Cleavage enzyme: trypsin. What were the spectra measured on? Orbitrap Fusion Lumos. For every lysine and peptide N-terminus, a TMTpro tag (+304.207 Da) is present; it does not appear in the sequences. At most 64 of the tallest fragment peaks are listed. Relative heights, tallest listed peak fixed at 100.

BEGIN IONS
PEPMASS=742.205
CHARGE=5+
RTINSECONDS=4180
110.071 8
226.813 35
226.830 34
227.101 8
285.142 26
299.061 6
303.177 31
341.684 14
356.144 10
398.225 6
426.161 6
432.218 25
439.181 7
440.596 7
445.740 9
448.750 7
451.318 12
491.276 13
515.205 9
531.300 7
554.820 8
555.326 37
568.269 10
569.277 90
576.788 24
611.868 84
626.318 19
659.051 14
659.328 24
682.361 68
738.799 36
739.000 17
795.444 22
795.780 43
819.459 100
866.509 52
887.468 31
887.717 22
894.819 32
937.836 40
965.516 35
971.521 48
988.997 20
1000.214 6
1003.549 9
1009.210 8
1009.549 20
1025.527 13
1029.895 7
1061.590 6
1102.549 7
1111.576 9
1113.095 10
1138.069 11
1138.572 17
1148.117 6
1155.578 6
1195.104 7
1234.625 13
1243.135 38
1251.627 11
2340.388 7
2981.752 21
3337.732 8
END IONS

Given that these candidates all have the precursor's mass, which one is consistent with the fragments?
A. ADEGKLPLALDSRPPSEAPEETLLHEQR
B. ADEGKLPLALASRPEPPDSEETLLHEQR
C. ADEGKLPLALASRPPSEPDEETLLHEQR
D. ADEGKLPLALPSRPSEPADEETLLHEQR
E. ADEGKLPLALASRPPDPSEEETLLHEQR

Choose A, ADEGKLPLALDSRPPSEAPEETLLHEQR. Looking at matched b and y ions, we get 28 for A, 21 for B, 21 for C, 21 for D and 21 for E.

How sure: almost certain, 99%
Peak assignments: {"imm(H)": 110.07, "internal PE": 227.10, "y(4)++": 285.14, "y(2)": 303.18, "y(5)++": 341.68, "internal PEE": 356.14, "y(6)++": 398.23, "y(3)": 432.22, "y(7)++": 448.75, "b(2)": 491.28, "b(5)++": 555.33, "y(4)": 569.28, "b(6)++": 611.87, "y(10)++": 626.32, "b(13)+++": 659.05, "y(17)+++": 659.33, "y(5)": 682.36, "precursor-NH3^5": 738.80, "precursor-NH3^5 isotope": 739.00, "y(6)": 795.44, "b(17)+++": 795.78, "b(18)+++": 819.46, "b(11)++": 866.51, "b(20)+++": 894.82, "b(21)+++": 937.84, "b(22)+++": 971.52, "b(23)+++": 1009.21, "b(23)+++ isotope": 1009.55, "y(8)": 1025.53, "y(25)+++": 1029.90, "y(19)++": 1102.55, "y(20)++": 1138.07, "y(20)++ isotope": 1138.57, "y(22)++": 1243.14, "y(10)": 1251.63}